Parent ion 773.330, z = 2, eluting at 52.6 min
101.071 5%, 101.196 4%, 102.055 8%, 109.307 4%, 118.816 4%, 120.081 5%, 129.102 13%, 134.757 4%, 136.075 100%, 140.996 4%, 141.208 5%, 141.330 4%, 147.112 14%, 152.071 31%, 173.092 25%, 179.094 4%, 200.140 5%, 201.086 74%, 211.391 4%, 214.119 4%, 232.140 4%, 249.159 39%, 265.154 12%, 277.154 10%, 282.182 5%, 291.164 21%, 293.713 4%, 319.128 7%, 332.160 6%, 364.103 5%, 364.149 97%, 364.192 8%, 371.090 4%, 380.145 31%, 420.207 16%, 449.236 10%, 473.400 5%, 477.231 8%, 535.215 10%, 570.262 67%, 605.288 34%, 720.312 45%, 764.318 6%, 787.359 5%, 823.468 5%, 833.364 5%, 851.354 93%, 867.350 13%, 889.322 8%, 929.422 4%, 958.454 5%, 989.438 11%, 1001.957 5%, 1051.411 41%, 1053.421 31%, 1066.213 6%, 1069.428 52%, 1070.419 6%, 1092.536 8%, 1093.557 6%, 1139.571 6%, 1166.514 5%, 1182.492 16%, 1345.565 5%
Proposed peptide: AEYIW[Dioxidation]MDGQEGSK
Reliability: 0.90
Alternative assignments: n/a
Intensity explained: 66%; Backbone bonds with an ion: 9 of 12; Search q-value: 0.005
Peak assignments:
mz,ion
101.071,Q immonium
102.055,E immonium
129.102,y1-H2O
136.075,Y immonium
147.112,y1
173.092,a2
201.086,b2
249.159,internal YI-CO
277.154,internal YI
291.164,y3
332.160,internal IW[Dioxidation]
364.149,b3
420.207,y4
449.236,a4
477.231,b4
535.215,y9++
605.288,y6
720.312,y7
764.318,precursor-H2O++
851.354,y8
1051.411,y9-H2O
1069.428,y9
1345.565,y11

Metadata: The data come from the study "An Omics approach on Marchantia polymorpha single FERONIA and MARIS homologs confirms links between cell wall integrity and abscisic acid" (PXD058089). Sample species: Marchantia polymorpha. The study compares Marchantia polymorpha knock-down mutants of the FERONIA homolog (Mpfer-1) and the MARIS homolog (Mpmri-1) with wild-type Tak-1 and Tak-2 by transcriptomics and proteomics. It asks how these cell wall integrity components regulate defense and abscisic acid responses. The sample: run type: fraction series; material: thallus with rhizoids; pooled conditions: Tak-1, Tak-2, Mpfer-1, Mpmri-1; extract: strong cation exchange fractionation; fraction: SCX fraction 5. Protease for the digest: trypsin. Fragmentation: HCD; instrument: Q Exactive Plus.